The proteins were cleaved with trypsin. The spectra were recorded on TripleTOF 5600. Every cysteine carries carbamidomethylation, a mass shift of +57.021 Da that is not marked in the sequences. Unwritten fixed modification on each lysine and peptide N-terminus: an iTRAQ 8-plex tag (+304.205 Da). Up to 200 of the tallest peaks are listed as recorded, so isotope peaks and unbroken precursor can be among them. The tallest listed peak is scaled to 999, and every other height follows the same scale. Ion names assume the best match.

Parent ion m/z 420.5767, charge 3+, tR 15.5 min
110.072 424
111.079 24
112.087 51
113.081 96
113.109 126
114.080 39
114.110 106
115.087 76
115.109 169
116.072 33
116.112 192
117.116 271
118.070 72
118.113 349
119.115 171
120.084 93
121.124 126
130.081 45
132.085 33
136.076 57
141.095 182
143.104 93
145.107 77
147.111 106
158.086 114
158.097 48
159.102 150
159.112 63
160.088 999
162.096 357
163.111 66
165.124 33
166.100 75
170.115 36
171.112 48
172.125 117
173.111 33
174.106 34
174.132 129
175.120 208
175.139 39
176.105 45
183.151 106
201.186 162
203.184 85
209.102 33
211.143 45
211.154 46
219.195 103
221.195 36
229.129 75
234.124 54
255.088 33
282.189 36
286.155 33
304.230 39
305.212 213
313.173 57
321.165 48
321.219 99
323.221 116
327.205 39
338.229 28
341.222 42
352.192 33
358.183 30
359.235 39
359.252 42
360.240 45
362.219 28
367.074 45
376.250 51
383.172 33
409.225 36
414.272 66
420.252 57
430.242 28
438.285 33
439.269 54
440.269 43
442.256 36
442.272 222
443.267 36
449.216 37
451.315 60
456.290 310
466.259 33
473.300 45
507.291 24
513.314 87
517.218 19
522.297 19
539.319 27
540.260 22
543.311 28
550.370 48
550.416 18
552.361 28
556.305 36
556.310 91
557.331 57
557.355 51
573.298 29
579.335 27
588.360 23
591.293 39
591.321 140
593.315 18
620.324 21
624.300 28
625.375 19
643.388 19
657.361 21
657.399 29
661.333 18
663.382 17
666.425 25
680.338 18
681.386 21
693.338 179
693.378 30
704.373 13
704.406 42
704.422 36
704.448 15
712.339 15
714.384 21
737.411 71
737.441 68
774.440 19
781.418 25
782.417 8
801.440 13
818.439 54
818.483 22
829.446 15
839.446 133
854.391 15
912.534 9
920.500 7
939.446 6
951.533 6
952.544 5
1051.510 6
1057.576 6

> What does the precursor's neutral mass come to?
1258.708 Da, found by subtracting 1.00728 from the m/z and multiplying the difference by 3.

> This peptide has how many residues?
8 amino acid residues.

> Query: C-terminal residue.
Arginine, written R.

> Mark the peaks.
175.120 (y1) | 359.235 (y3) | 456.290 (y4) | 557.331 (y5) | 704.406 (y6) | 818.439 (y7) | 442.272 (b1) | 556.310 (b2) | 352.192 (b3++) | 543.311 (b7++) | 229.129 (y2-NH3) | 439.269 (y4-NH3) | 539.319 (y5-H2O) | 414.272 (a1) | 110.072 (imm(H)) | 112.087 (imm(R-NH3)) | 305.212 (intact tag) | 113.109 (reporter) | 114.110 (reporter) | 115.109 (reporter) | 116.112 (reporter) | 117.116 (reporter) | 118.113 (reporter) | 119.115 (reporter)

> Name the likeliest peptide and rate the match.
- HNFTPLAR (99%)

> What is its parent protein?
3-ketoacyl-CoA thiolase, mitochondrial (Acaa2, Q8BWT1), residues 271 to 278.

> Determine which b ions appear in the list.
b1, b2, b3 and b7.

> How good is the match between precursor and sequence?
The m/z should be 420.5769 in theory, so the error is -0.5 ppm.

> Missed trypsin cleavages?
No site was missed.